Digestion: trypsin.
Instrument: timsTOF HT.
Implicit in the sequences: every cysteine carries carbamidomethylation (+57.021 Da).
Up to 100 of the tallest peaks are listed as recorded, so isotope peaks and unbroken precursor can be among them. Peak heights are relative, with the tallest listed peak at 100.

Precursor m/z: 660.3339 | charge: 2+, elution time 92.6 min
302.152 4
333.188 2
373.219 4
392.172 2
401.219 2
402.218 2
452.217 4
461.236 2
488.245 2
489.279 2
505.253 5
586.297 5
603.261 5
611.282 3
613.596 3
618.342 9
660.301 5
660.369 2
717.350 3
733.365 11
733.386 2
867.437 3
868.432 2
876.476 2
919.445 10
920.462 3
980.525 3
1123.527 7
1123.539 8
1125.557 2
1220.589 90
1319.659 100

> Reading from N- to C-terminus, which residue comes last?
R, arginine.

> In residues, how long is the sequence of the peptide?
Number of residues: 11.

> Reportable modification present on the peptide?
No modification to report.

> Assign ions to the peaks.
internal PGF	302.152
y3	392.172
b4	401.219
y4	505.253
internal PGFWD	603.261
y5	618.342
y6	733.365
y7	919.445
y9	1123.539
y10	1220.589
precursor	1319.659

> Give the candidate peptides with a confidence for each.
VPGFWDLLCGR
P(correct): 0.99
Other contenders: none close

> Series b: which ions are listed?
b4.

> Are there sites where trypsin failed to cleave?
No.

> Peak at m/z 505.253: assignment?
The ion y4 gives the peak at m/z 505.253; it corresponds to the last 4 residues (LCGR), charge 1+.